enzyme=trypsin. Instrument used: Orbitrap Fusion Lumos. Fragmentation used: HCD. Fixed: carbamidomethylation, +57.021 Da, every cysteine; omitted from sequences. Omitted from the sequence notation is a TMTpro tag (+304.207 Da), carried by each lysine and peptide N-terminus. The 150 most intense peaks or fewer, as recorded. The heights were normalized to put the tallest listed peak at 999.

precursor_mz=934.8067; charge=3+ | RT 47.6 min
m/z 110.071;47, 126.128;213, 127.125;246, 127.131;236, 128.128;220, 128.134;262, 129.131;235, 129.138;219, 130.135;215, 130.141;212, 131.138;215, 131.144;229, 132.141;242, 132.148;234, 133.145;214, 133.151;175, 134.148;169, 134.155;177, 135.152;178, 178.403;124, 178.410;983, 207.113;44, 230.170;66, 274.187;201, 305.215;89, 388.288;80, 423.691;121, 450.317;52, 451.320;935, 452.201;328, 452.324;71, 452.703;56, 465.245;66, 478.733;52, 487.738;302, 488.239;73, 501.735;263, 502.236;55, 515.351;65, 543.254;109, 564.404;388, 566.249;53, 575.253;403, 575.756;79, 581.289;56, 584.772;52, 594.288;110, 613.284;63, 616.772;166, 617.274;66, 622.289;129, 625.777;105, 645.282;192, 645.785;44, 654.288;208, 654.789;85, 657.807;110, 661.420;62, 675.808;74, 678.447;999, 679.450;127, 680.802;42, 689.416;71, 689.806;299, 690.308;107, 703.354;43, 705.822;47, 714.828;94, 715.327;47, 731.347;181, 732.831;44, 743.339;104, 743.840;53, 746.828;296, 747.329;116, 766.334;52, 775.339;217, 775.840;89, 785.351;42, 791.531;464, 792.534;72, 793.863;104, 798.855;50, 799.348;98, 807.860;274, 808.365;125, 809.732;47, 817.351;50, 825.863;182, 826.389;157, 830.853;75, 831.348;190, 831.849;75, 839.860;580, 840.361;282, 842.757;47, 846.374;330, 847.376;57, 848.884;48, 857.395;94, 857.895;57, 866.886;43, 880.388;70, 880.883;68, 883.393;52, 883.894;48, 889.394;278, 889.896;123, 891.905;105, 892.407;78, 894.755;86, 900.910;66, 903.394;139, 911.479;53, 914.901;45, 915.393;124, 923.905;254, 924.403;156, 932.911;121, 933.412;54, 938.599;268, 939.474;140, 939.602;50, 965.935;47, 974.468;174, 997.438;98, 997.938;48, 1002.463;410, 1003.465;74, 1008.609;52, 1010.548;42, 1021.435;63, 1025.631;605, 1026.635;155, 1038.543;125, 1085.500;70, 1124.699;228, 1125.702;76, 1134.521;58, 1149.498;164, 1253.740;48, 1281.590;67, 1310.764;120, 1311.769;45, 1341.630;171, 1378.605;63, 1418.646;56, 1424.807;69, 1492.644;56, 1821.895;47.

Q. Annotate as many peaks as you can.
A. y(1) +K at 451.320, y(2) +I at 564.404, y(3) +N at 678.447, y(4) +I at 791.531, y(5) +F at 938.599, y(6) +S at 1025.631, y(7) +V at 1124.699, y(8) +E at 1253.740, y(9) +G at 1310.764, y(10) +N at 1424.807, b(1) +C at 465.245, b(2) +E at 594.288, b(3) +H at 731.347, b(4) +D at 846.374, b(4)²⁺ at 423.691, b(5) +G at 903.394, b(5)²⁺ at 452.201, b(6) +V at 1002.463, b(6)²⁺ at 501.735, b(7) +M[Oxidation] at 1149.498, b(7)²⁺ at 575.253, b(8)²⁺ +T at 625.777, b(9)²⁺ +G at 654.288, b(10) +A at 1378.605, b(10)²⁺ at 689.806, b(11) +N at 1492.644, b(11)²⁺ at 746.828, b(12)²⁺ +G at 775.339, b(13)²⁺ +E at 839.860, b(14)²⁺ +V at 889.394, b(15)²⁺ +S at 932.911, y(3)-NH3 at 661.420, y(6)-NH3 at 1008.609, b(7)-CH4SO at 1085.500, b(7)-H2O²⁺ at 566.249, b(8)-H2O²⁺ at 616.772, b(9)-H2O²⁺ at 645.282, b(10)-H2O²⁺ at 680.802, b(12)-H2O²⁺ at 766.334, b(13)-H2O²⁺ at 830.853, b(13)-NH3²⁺ at 831.348, b(14)-H2O²⁺ at 880.388, b(15)-H2O²⁺ at 923.905, b(16)-H2O²⁺ at 997.438, a(3) at 703.354, a(6) at 974.468, imm(H) at 110.071, intact tag at 305.215, reporter at 126.128, reporter at 127.125, reporter at 127.131, reporter at 128.128, reporter at 128.134, reporter at 129.131, reporter at 129.138, reporter at 130.135, reporter at 130.141, reporter at 131.138, reporter at 131.144, reporter at 132.141, reporter at 132.148, reporter at 133.145, reporter at 133.151, reporter at 134.148, reporter at 134.155, reporter at 135.152, y(1) M+1 at 452.324, b(5)²⁺ M+1 at 452.703, b(6)²⁺ M+1 at 502.236, b(7)²⁺ M+1 at 575.756, b(8)-H2O²⁺ M+1 at 617.274, b(9)-H2O²⁺ M+1 at 645.785, b(9)²⁺ M+1 at 654.789, y(3) M+1 at 679.450, b(10)²⁺ M+1 at 690.308, b(11)²⁺ M+1 at 747.329, b(12)²⁺ M+1 at 775.840, y(4) M+1 at 792.534, b(13)-NH3²⁺ M+1 at 831.849, b(13)²⁺ M+1 at 840.361, b(4) M+1 at 847.376, b(14)-H2O²⁺ M+1 at 880.883, b(14)²⁺ M+1 at 889.896, b(15)-H2O²⁺ M+1 at 924.403, b(15)²⁺ M+1 at 933.412, y(5) M+1 at 939.602, b(16)-H2O²⁺ M+1 at 997.938, b(6) M+1 at 1003.465, y(6) M+1 at 1026.635, y(7) M+1 at 1125.702, y(9) M+1 at 1311.769

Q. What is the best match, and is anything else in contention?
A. CEHDGVM[Oxidation]TGANGEVSFINIK - 0.99

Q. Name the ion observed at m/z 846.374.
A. It is b(4) at m/z 846.374: the first 4 residues (CEHD), charge 1+.

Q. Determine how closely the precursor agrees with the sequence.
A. m/z (calc) = 934.8064; error = +0.3 ppm.